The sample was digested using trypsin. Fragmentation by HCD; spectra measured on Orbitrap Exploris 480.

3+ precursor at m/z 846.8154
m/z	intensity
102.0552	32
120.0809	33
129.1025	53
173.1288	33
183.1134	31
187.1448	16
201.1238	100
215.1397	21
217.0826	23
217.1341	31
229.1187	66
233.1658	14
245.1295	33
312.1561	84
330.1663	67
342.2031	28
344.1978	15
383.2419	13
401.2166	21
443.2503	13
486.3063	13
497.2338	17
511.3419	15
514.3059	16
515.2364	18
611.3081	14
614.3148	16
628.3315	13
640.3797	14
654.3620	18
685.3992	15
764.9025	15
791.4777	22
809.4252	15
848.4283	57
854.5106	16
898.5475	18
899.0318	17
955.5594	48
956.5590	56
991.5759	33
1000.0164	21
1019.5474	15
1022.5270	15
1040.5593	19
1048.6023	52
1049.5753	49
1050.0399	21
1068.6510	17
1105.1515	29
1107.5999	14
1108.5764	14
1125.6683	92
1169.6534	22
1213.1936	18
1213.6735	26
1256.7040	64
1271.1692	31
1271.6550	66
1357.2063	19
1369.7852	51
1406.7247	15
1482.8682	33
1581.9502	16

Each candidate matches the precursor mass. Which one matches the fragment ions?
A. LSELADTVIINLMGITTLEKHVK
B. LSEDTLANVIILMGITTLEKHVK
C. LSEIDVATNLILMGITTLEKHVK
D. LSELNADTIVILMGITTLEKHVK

The answer is LSELNADTIVILMGITTLEKHVK, option D. The b and y ions that match come to 17 for A, 16 for B, 18 for C and 23 for D.

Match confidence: very high
Peak labels: 102.0552: immonium E, 129.1025: y1-H2O, 173.1288: a2, 183.1134: b2-H2O, 187.1448: internal-TI-CO, 201.1238: b2, 215.1397: internal-TI, 217.0826: internal-SE, 312.1561: b3-H2O, 330.1663: b3, 383.2419: y3, 443.2503: b4, 511.3419: y4, 611.3081: b6-NH3, 628.3315: b6, 640.3797: y5, 685.3992: y12++, 791.4777: y14++, 854.5106: y7, 898.5475: y16++, 955.5594: y8, 956.5590: y8 isotope, 991.5759: y18++, 1048.6023: y19++, 1068.6510: y9, 1105.1515: y20++, 1125.6683: y10, 1169.6534: b11, 1213.1936: y22++, 1256.7040: y11, 1369.7852: y12, 1482.8682: y13, 1581.9502: y14